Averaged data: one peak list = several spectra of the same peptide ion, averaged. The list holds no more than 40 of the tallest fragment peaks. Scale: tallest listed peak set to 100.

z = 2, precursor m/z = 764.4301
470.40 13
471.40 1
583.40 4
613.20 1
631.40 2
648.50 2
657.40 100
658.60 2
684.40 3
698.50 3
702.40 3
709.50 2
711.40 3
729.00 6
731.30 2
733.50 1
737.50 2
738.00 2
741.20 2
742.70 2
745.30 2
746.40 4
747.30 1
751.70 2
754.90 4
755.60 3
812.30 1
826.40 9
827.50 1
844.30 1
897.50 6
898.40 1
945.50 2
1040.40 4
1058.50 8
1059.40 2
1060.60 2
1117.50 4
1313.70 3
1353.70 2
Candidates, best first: {"TIPVGYAGADIPVVR": 0.99}
Cleavages seen: 8 of 14
Protein's organism: Schizosaccharomyces pombe
Order not fixed by the main ion series: T1-I2, P3-V4, G5-Y6, G8-A9, P12-V14
Identified fragments:
y4 470.40
y4 isotope 471.40
y5 583.40
y13^2+ 657.40
b7-18 684.40
y6 698.50
b7 702.40
a8 731.30
prec-18^2+ 755.60
y8 826.40
y8 isotope 827.50
y9 897.50
y9 isotope 898.40
b10 945.50
b11-18 1040.40
b11 1058.50
b11 isotope 1059.40
y11 1117.50
y13 1313.70
b14 1353.70

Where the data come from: Sample organism: Schizosaccharomyces pombe. MS/MS fragmentation: CID. Low-resolution MS/MS; allow 0.5 m/z on fragment masses.